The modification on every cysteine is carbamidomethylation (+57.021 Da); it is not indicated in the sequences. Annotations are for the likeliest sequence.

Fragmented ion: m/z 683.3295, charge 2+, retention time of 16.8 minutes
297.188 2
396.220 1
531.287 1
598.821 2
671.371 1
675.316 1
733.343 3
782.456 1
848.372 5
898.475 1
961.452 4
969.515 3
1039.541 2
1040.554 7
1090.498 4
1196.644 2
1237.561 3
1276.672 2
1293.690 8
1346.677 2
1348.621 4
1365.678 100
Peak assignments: 531.287 -> y4, 733.343 -> y6 +SD, 848.372 -> y7 +D, 961.452 -> y8 +L, 1090.498 -> y9 +E, 1237.561 -> y10 +F
Assignment: KFELDSDVEQR
Confidence: fairly confident, 90%
PTMs: none | Explained intensity: 12% | Cleavages seen: 6 of 10 | Protein: Mitochondrial import inner membrane translocase subunit TIM54 (PDIGIT_LOCUS1197, A0A9W4XDX6) | Neutral mass: 1364.644 Da | Order not shown by the fragments: S6-D7, V8-R11

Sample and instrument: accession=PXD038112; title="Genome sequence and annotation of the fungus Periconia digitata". The analysed material came from Periconia digitata. Experimental condition: strain: Y3 (CNCM I-4278); material: mycelium. The sample was digested using trypsin. What were the spectra measured on? timsTOF Pro.